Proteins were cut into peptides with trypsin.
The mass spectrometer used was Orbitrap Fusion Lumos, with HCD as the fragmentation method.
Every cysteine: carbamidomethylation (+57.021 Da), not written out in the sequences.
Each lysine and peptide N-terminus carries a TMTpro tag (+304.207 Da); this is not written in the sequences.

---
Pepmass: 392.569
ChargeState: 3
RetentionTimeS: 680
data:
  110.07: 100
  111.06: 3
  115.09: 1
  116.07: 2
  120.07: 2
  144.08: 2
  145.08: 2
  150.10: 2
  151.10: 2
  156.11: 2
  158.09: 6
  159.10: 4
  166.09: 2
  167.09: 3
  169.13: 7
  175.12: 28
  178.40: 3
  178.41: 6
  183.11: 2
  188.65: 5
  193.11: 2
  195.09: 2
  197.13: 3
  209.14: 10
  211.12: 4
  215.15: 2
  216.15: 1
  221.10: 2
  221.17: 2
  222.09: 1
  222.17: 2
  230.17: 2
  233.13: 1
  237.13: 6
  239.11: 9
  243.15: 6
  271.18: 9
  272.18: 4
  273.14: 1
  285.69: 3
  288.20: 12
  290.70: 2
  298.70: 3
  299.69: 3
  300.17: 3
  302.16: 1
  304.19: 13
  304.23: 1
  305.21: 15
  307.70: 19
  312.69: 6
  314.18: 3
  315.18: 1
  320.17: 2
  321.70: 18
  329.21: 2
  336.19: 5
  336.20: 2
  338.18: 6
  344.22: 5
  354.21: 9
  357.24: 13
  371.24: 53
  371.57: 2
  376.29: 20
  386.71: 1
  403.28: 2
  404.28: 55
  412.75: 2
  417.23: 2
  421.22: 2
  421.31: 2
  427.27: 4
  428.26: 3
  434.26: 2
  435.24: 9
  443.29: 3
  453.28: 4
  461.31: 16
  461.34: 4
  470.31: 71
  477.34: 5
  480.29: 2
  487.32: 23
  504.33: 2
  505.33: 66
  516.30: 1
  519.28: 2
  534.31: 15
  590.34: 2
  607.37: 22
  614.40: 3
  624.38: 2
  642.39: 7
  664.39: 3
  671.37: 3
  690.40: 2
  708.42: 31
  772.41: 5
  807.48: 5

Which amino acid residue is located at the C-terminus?
R = arginine.

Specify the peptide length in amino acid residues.
Peptide length = 7 residues.

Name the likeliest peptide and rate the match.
{"VTHVM[Oxidation]IR": "very strong"}

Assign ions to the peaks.
imm(H) (110.07), y1-NH3 (158.09), y1 (175.12), internal HV-CO (209.14), internal TH-CO (211.12), internal TH-H2O (221.10), internal HV (237.13), internal TH (239.11), y2-NH3 (271.18), y2 (288.20), y5-CH4SO++ (304.19), tag ion (305.21), b3-H2O++ (312.69), internal THV-H2O (320.17), b3++ (321.70), y5++ (336.19), internal THV (338.18), y3-CH4SO (371.24), a1 (376.29), y6++ (386.71), b1 (404.28), y3-H2O (417.23), y3 (435.24), y4-CH4SO (470.31), a2 (477.34), b2-H2O (487.32), b2 (505.33), y4-H2O (516.30), y4 (534.31), y5-CH4SO (607.37), a3 (614.40), b3-H2O (624.38), b3 (642.39), y5 (671.37), y6-CH4SO (708.42), y6 (772.41)

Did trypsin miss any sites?
The peptide contains none.